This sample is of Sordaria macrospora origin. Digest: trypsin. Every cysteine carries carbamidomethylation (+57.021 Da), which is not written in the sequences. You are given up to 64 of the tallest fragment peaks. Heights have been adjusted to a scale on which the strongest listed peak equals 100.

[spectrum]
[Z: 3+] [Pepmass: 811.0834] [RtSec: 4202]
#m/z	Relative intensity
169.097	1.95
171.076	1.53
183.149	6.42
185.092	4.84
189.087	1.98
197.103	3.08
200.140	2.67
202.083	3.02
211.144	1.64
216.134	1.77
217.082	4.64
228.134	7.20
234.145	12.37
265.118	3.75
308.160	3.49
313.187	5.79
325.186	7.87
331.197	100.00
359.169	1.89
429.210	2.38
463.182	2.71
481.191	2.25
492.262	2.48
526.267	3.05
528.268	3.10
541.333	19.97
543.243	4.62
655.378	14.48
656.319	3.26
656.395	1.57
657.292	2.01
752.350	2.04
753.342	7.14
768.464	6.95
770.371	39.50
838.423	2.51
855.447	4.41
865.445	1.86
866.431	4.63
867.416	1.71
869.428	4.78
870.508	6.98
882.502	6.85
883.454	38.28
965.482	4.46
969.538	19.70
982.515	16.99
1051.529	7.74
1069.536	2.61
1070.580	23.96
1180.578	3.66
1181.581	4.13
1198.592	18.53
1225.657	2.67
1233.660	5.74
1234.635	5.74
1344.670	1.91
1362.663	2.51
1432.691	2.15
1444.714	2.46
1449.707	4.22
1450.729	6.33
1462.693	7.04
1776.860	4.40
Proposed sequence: LPSTEQNIVSEYTSNINPIPSK (confidence 98%)
Chemical formula: C106H171N27O38 | Calculated mass: 2430.2278 Da | Matched intensity: 89% | Backbone bonds with an ion: 16 of 21 | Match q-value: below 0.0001 | Organism: Sordaria macrospora
Peak labels: {"171.076": "internal ST-H2O", "183.149": "a2", "185.092": "internal PS", "189.087": "internal ST", "200.140": "internal NI-CO", "202.083": "internal SN", "211.144": "b2", "216.134": "y2-H2O", "217.082": "internal SE", "228.134": "internal NI", "234.145": "y2", "265.118": "internal YT", "313.187": "y3-H2O", "325.186": "internal INP", "331.197": "y3", "429.210": "internal SNIN", "481.191": "internal SEYT", "528.268": "b5", "541.333": "y5", "543.243": "internal PSTEQ", "655.378": "y6", "656.319": "b6", "752.350": "b7-H2O", "753.342": "b7-NH3", "768.464": "y7", "770.371": "b7", "865.445": "b8-H2O", "866.431": "b8-NH3", "882.502": "y8", "883.454": "b8", "965.482": "b9-NH3", "969.538": "y9", "982.515": "b9", "1051.529": "b10-H2O", "1069.536": "b10", "1070.580": "y10", "1180.578": "b11-H2O", "1181.581": "b11-NH3", "1198.592": "b11", "1233.660": "y11", "1344.670": "y12-H2O", "1362.663": "y12", "1432.691": "y13-NH3", "1444.714": "b13-H2O", "1449.707": "y13", "1462.693": "b13", "1776.860": "b16"}